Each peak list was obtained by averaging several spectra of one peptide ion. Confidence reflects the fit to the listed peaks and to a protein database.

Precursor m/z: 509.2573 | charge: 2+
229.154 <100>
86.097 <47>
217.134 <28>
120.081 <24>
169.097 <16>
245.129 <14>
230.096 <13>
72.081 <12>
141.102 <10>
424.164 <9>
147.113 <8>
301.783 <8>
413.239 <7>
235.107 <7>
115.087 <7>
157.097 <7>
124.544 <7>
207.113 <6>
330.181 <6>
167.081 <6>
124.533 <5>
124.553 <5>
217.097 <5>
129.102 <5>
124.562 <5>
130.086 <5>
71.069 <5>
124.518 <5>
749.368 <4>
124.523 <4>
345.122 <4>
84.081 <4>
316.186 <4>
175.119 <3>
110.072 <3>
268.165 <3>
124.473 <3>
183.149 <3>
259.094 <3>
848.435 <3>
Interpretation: FSLPC[Carbamidomethyl]PSPL 99%
Modifications: carbamidomethylation on C5; Monoisotopic mass: 1016.5001 Da; Share of listed intensity explained: 50%; Backbone bonds with an ion: 4 of 8; Organism: Escherichia coli
Peak annotations: y2 (229.15) | imm. L/I (86.10) | imm. F (120.08) | y4 (413.24) | b2 (235.11) | a2 (207.11) | b3-H2O (330.18) | b2-H2O (217.10) | internal-C[Carbamidomethyl]PS (345.12) | y3 (316.19)

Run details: Organism of origin: Escherichia coli. Note that fragmentation was by HCD.